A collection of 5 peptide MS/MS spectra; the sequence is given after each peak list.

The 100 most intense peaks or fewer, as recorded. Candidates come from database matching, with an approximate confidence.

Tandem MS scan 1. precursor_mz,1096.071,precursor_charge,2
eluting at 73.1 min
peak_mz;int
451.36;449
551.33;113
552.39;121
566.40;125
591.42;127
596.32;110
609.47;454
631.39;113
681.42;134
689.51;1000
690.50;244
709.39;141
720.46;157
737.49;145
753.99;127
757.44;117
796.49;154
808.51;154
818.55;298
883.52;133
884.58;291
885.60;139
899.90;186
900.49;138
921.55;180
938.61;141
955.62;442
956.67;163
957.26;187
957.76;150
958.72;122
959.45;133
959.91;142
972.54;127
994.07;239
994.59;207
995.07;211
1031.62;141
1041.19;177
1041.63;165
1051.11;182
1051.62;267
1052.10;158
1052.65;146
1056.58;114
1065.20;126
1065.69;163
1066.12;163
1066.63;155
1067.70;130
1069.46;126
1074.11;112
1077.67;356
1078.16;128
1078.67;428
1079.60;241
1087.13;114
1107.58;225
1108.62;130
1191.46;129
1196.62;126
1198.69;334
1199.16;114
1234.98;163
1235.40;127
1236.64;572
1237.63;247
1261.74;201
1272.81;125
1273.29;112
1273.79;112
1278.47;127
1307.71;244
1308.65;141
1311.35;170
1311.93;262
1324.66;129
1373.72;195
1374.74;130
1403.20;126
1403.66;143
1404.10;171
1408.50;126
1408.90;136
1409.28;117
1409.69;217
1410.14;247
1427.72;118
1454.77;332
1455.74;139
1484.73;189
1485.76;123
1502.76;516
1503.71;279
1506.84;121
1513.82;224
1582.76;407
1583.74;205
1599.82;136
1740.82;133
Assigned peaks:
451.36,y1
552.39,y2
609.47,y3
737.49,y4
884.58,y5
955.62,y6
1373.72,y9
1502.76,y10
689.51,b3
818.55,b4
1107.58,b6
1236.64,b7
1307.71,b8
1454.77,b9
1582.76,b10
1740.82,b12
591.42,y3-18
720.46,y4-17
938.61,y6-17
1196.62,y8-17
1484.73,y10-18
1599.82,y11-18
1087.13,precursor-18^2
690.50,b3 M+1
885.60,y5 M+1
956.67,y6 M+1
1108.62,b6 M+1
1237.63,b7 M+1
1308.65,b8 M+1
1374.74,y9 M+1
1455.74,b9 M+1
1503.71,y10 M+1
1583.74,b10 M+1
Proposed peptide: [+304.2071]-RLDEC[+57.0215]EEAFQGTK[+304.2071]
Match confidence: almost certain, 99%
Elemental formula: C81[13C]14H153N21[15N]4O31S
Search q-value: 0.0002
Protein's organism: Homo sapiens
Precursor neutral mass: 2190.127 Da

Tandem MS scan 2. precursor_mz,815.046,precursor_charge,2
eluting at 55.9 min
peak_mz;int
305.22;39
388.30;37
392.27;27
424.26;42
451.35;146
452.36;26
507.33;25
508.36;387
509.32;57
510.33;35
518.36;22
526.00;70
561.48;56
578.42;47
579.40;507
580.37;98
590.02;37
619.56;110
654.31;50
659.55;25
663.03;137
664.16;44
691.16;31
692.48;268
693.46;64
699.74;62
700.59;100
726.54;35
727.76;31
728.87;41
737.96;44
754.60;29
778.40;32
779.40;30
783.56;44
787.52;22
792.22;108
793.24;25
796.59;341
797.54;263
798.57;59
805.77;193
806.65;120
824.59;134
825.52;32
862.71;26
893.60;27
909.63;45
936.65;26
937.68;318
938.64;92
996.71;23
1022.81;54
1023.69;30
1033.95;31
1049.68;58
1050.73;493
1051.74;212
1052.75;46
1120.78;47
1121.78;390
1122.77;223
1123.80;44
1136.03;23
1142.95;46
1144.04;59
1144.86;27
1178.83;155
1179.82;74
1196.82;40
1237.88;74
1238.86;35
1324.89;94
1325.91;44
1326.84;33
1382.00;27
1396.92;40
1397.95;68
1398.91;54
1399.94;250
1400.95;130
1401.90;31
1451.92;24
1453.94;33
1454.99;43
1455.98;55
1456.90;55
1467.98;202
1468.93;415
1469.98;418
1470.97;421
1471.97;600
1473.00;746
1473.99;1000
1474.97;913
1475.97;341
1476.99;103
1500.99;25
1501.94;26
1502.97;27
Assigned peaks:
451.35,y1
508.36,y2
579.40,y3
692.48,y4
1237.88,y6
619.56,y6^2
392.27,b1
824.59,b2
937.68,b3
1050.73,b4
1121.78,b5
1178.83,b6
787.52,y5-18
796.59,a2
909.63,a3
452.36,y1 M+1
509.32,y2 M+1
580.37,y3 M+1
693.46,y4 M+1
825.52,b2 M+1
938.64,b3 M+1
1051.74,b4 M+1
1122.77,b5 M+1
1179.82,b6 M+1
1238.86,y6 M+1
Proposed peptide: [+304.2071]-SK[+304.2071]LIAGK[+304.2071]
Match confidence: highly likely, 95%
Elemental formula: C56[13C]21H136N12[15N]6O18
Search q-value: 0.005
Protein's organism: Homo sapiens
Precursor neutral mass: 1628.077 Da

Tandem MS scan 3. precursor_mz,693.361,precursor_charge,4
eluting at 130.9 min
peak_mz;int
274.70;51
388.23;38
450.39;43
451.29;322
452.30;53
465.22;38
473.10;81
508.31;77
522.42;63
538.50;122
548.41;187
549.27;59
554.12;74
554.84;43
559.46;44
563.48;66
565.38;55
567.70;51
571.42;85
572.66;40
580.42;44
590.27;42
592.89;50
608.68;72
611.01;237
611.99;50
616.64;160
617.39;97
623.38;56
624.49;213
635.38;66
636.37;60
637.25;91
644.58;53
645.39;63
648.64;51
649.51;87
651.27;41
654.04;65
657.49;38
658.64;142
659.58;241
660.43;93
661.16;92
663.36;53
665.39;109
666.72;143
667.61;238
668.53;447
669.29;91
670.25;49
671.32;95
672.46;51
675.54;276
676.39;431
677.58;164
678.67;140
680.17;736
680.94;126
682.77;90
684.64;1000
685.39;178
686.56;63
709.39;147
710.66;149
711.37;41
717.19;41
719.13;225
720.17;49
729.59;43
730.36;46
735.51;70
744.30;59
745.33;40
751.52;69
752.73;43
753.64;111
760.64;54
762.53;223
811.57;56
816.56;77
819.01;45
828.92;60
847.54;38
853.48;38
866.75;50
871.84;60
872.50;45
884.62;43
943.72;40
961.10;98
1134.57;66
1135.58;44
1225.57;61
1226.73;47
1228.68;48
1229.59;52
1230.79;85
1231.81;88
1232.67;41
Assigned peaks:
451.29,y1
538.50,y2
675.54,y3
668.53,y9^2
762.53,b3
657.49,y3-18
1230.79,y8-18
1231.81,y8-17
659.58,y9-18^2
571.42,a2
1232.67,y8-17 M+1
Proposed peptide: [+304.2071]-M[+15.9949]FYMLNTLTSNMSQLHSK[+304.2071]
Match confidence: highly likely, 95%
Elemental formula: C109[13C]14H198N26[15N]4O35S3
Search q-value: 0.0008
Protein's organism: Homo sapiens
Precursor neutral mass: 2769.415 Da

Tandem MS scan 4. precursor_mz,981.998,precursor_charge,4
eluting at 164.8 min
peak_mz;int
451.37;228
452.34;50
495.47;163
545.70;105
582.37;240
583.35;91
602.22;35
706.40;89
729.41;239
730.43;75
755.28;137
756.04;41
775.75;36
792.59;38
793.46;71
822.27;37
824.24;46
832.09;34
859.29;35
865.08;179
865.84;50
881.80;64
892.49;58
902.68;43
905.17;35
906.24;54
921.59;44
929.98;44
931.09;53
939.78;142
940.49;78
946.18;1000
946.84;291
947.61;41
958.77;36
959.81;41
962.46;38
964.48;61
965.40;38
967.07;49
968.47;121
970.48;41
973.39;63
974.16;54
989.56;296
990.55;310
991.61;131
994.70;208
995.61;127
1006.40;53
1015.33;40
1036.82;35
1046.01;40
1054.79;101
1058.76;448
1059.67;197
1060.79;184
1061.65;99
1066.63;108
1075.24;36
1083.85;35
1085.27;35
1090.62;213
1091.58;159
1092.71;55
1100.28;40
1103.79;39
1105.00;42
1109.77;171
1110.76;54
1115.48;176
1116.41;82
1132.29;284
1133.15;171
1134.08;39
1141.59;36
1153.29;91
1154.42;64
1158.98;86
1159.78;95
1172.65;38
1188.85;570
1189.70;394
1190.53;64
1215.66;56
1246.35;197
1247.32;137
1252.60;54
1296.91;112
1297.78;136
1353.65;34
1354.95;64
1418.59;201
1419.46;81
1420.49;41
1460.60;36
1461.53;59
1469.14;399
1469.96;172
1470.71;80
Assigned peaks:
451.37,y1
582.37,y2
729.41,y3
892.49,y4
989.56,y5
495.47,y5^2
1090.62,y6
1158.98,y16^2
929.98,b14^2
994.70,b15^2
1058.76,b16^2
1132.29,b17^2
1188.85,b18^2
1246.35,b19^2
1296.91,b20^2
1418.59,b22^2
1469.14,b23^2
452.34,y1 M+1
583.35,y2 M+1
730.43,y3 M+1
1091.58,y6 M+1
Proposed peptide: [+304.2071]-ASFEEASNQLINHIEQFLDTNETPYFMK[+304.2071]
Match confidence: almost certain, 99%
Elemental formula: C164[13C]14H268N38[15N]4O55S
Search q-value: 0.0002
Protein's organism: Homo sapiens
Precursor neutral mass: 3923.963 Da

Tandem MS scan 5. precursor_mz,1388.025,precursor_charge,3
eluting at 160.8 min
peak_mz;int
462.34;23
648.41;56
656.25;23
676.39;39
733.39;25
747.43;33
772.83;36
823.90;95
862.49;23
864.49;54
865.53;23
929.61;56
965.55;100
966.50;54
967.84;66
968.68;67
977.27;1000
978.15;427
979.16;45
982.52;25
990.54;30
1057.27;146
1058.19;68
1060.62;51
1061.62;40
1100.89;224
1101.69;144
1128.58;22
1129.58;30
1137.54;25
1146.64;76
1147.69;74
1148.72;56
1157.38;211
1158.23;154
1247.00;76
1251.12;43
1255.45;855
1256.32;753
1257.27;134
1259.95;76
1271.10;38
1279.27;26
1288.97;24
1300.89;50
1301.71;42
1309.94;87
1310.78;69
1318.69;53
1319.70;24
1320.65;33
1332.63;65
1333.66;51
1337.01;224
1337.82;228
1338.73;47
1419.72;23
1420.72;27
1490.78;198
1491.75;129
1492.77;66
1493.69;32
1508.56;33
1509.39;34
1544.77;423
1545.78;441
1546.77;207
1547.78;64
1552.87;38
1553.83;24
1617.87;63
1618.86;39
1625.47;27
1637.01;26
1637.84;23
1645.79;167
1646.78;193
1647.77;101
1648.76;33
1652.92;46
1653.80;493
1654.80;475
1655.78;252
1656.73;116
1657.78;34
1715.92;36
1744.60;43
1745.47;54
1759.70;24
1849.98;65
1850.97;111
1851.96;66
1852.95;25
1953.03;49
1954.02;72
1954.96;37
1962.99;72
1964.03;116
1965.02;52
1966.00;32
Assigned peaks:
462.34,y4
747.43,y6
862.49,y7
990.54,y8
1146.64,y10
1332.63,y11
1544.77,y13
1645.79,y14
823.90,y14^2
1953.03,y17
977.27,y17^2
1057.27,y18^2
1100.89,y19^2
1157.38,y20^2
1255.45,y22^2
1337.01,y23^2
676.39,b4
733.39,b5
929.61,b7
1060.62,b8
1318.69,b11
1419.72,b12
1490.78,b13
1653.80,b14
1849.98,b16
1962.99,b17
1309.94,b23^2
1850.97,b32^2
1128.58,y10-18
1061.62,b8 M+1
1319.70,b11 M+1
1333.66,y11 M+1
1491.75,b13 M+1
1545.78,y13 M+1
1646.78,y14 M+1
1654.80,b14 M+1
1954.02,y17 M+1
Proposed peptide: [+304.2071]-SNGLGPVMSGNTAYPVISC[+57.0215]PPLTPDWGVQDVWSSLR
Match confidence: almost certain, 99%
Elemental formula: C179[13C]7H286N46[15N]2O56S2
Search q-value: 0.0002
Protein's organism: Homo sapiens
Precursor neutral mass: 4161.053 Da

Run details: The origin of the sample is Homo sapiens. The study asks whether C-terminal cyclic imides, formed by cyclization of glutamine or asparagine, act as degrons recognized by the thalidomide-binding domain of cereblon (CRBN). Proteomics covered immunoprecipitated proteins (TMT-labelled), a recombinant protein analysed by full scan, and ubiquitylation site identification. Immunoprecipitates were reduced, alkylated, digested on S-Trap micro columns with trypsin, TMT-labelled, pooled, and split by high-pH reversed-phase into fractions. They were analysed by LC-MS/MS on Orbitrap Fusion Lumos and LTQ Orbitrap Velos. Cleaved with trypsin. The method of fragmentation was CID. Fragment masses are of low resolution, good to about 0.5 m/z.